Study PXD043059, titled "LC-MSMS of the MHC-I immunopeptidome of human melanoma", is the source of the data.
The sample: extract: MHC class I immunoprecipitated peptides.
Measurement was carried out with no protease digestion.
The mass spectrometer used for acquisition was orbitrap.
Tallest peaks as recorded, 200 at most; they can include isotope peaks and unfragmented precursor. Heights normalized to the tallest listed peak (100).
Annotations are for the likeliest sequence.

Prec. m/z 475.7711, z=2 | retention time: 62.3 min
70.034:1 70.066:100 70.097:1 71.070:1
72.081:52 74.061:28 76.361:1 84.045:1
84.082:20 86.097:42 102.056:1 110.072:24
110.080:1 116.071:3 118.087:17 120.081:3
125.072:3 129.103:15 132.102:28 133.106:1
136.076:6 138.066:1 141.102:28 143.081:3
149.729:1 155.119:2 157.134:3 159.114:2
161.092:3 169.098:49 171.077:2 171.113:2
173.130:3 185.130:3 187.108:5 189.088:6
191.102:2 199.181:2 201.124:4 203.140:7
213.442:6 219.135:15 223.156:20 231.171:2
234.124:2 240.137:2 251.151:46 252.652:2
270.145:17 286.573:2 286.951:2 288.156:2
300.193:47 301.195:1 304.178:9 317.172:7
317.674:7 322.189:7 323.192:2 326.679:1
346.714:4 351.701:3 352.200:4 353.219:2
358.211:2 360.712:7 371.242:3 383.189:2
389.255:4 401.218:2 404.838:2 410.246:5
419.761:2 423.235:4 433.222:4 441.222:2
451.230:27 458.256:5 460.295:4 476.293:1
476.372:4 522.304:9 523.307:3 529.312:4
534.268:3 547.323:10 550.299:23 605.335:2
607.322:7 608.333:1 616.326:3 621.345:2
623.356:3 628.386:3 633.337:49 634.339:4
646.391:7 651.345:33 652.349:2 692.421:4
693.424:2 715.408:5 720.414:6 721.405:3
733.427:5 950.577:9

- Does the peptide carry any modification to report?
  No, none.

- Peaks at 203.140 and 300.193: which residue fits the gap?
  The step is 97.053; proline (P) has residue mass 97.053 and matches it.

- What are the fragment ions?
  132.102 -> y1 | 203.140 -> y2 | 300.193 -> y3 | 251.151 -> b2 | 322.189 -> b3 | 451.230 -> b4 | 550.299 -> b5 | 651.345 -> b6 | 185.130 -> y2-H2O | 304.178 -> b3-H2O | 433.222 -> b4-H2O | 633.337 -> b6-H2O | 317.172 -> b6-H2O^2 | 401.218 -> b8-H2O^2 | 223.156 -> a2 | 423.235 -> a4 | 522.304 -> a5 | 623.356 -> a6 | 141.102 -> internal-PA-CO | 169.098 -> internal-PA | 173.130 -> internal-VT-CO | 201.124 -> internal-VT | 270.145 -> internal-TPA | 70.066 -> Imm-P | 72.081 -> Imm-V | 74.061 -> Imm-T | 84.045 -> Imm-E-H2O | 86.097 -> Imm-L/I | 102.056 -> Imm-E | 110.072 -> Imm-H | 71.070 -> Imm-P iso1 | 133.106 -> y1 iso1 | 301.195 -> y3 iso1 | 323.192 -> b3 iso1 | 523.307 -> a5 iso1 | 634.339 -> b6-H2O iso1 | 652.349 -> b6 iso1

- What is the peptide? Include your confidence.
  HLAEVTPAL, 99%

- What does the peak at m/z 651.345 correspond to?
  m/z 651.345 corresponds to b6, i.e. the first 6 residues (HLAEVT), charge 1+.

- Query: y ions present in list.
  y1, y2 and y3.

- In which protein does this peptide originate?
  Leucine-rich melanocyte differentiation-associated protein (LRMDA, Q9H2I8), residues 68 to 76.